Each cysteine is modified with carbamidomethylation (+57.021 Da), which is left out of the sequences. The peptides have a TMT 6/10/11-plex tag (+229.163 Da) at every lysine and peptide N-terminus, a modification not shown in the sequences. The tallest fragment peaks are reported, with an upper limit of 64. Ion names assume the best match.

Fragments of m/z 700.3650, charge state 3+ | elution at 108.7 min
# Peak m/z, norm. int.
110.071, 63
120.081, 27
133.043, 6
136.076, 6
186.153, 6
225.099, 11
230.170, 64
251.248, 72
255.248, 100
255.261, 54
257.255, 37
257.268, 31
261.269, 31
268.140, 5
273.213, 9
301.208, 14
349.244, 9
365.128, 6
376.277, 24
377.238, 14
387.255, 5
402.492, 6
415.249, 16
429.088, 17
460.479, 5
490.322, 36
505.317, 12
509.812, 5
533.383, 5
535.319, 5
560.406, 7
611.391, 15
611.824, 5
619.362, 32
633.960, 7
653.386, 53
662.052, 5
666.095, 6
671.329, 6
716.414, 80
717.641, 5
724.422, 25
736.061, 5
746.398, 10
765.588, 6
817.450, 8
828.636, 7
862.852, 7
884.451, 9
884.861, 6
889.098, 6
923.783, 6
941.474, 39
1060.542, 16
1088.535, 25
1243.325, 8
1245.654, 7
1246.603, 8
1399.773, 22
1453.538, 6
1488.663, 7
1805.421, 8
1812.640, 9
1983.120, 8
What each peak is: 110.071 (immonium H) | 120.081 (immonium F) | 133.043 (immonium C(cam)) | 136.076 (immonium Y) | 230.170 (whole tag) | 349.244 (a1) | 365.128 (int(CGF)) | 376.277 (y1) | 377.238 (b1) | 490.322 (b2) | 505.317 (y2) | 619.362 (y3) | 653.386 (b3) | 716.414 (y4) | 724.422 (b4) | 884.451 (b5) | 941.474 (b6) | 1060.542 (a7) | 1088.535 (b7) | 1246.603 (b9)
ID: FLYACGFASHPNEK (almost certain)
Theoretical neutral mass: 2098.0712 Da
Precursor mass error: +0.9 ppm
Share of listed intensity explained: 47%
Backbone bonds with an ion: 12 of 13
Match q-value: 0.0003
From protein: Microsomal triglyceride transfer protein (A0A3Q2CVG4)
Residues: 396-409
Protein's organism: Cyprinodon variegatus
Neutral mass: 2098.073 Da
Residues the ladder does not order: A8-S9

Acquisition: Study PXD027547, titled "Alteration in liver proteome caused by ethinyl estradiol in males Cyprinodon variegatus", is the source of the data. Species sampled: Cyprinodon variegatus. The study asks how the synthetic estrogen ethinyl estradiol changes the liver proteome of adult male sheepshead minnow. Fish were exposed to 100 ng/L ethinyl estradiol or a DMSO solvent control for 7 days. Five pools per treatment, each of three fish, were labelled in one TMT10-plex set and split into 8 fractions. Conditions of this sample: run type: fraction series; material: liver; sex: male; TMT mix: 5 ethinyl estradiol 100 ng/L pools and 5 solvent control (DMSO) pools; time: 7 days exposure. Proteolysis: trypsin. Instrument | LTQ Orbitrap Elite.